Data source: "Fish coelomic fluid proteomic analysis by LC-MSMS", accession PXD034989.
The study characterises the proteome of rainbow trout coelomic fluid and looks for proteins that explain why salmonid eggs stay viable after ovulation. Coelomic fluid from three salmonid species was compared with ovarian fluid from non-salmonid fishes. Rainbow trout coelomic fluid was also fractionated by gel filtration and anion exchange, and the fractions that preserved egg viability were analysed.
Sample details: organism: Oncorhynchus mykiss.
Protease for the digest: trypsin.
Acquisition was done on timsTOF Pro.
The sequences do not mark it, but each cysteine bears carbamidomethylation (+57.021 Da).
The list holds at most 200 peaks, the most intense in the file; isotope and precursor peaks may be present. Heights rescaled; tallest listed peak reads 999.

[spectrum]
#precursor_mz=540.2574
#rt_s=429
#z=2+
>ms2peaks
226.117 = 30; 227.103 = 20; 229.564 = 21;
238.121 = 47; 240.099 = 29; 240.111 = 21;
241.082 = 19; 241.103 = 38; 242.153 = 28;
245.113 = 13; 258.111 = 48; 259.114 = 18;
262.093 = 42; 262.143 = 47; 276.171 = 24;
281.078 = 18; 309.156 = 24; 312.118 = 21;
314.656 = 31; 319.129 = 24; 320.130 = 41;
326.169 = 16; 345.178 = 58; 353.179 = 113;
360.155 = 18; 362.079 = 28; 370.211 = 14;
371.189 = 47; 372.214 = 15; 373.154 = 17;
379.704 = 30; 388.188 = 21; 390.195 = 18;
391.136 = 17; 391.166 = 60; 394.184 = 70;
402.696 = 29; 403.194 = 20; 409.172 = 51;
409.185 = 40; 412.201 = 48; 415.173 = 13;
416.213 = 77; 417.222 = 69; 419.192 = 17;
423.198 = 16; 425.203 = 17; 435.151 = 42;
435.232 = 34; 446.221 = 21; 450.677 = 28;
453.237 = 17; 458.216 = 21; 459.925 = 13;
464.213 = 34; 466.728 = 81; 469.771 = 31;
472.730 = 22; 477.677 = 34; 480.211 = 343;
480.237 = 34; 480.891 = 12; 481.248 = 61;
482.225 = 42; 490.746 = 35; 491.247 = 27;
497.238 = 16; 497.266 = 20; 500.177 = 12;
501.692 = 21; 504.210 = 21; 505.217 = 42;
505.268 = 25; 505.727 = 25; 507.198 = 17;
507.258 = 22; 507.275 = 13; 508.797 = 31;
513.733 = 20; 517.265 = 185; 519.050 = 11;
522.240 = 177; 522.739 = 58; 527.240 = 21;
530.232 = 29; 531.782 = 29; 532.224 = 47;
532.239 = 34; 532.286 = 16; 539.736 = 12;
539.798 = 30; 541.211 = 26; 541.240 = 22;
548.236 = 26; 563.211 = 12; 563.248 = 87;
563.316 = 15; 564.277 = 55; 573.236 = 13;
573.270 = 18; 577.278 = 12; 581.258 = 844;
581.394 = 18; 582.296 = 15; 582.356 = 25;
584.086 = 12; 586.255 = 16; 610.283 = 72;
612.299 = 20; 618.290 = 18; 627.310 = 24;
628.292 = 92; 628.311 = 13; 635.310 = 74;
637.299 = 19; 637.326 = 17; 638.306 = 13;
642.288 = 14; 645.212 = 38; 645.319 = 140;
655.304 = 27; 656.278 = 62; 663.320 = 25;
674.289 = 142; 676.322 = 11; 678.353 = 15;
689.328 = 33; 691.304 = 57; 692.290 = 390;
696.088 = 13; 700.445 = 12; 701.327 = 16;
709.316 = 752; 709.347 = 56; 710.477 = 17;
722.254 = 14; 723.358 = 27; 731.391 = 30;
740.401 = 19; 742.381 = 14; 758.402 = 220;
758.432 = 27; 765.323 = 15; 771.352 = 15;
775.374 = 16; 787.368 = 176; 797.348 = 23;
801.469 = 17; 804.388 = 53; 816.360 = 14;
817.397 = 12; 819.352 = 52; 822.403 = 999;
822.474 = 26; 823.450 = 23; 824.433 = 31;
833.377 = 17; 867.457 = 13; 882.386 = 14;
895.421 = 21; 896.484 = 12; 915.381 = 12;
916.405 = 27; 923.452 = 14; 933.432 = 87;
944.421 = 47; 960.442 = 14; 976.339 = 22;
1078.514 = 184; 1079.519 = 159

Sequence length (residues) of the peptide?
It contains 9 residues.

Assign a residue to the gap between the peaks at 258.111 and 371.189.
The residue matching the gap of 113.078 is leucine or isoleucine (L/I), residue mass 113.084.

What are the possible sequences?
EQLQTAM(ox)DK
Match confidence: almost certain
Runners-up: n/a

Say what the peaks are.
822.403 y7, 581.258 y5, 709.316 y6, 692.290 y6-NH3, 480.211 y4, 758.402 y7-CH4SO, 645.319 y6-CH4SO, 353.179 b3-H2O, 933.432 y8-NH3, 563.248 y5-H2O, 466.728 y8-H2O++, 416.213 y4-CH4SO, 481.248 b4-H2O, 391.166 y3-H2O, 345.178 y3-CH4SO, 691.304 y6-H2O, 804.388 y7-H2O, 409.172 y3, 258.111 b2, 371.189 b3, 262.143 y2, 435.151 internal TAM(ox)D, 482.225 b4-NH3, 240.099 b2-H2O, 402.696 y7-H2O++, 403.194 y7-H2O++ iso1, 241.082 b2-NH3, 259.114 b2 iso1, 582.296 b5-H2O, 245.113 y2-NH3, 915.381 b8-H2O

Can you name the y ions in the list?
y2, y3, y4, y5, y6 and y7.

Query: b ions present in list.
b2 and b3.

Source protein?
Apolipoprotein Eb (A0A8C7SAQ2, Oncorhynchus mykiss), residues 274 to 282; number of other genes with the same peptide: 5.

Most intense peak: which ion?
m/z 822.403 is identified as y7, representing the last 7 residues (LQTAMDK), charge 1+.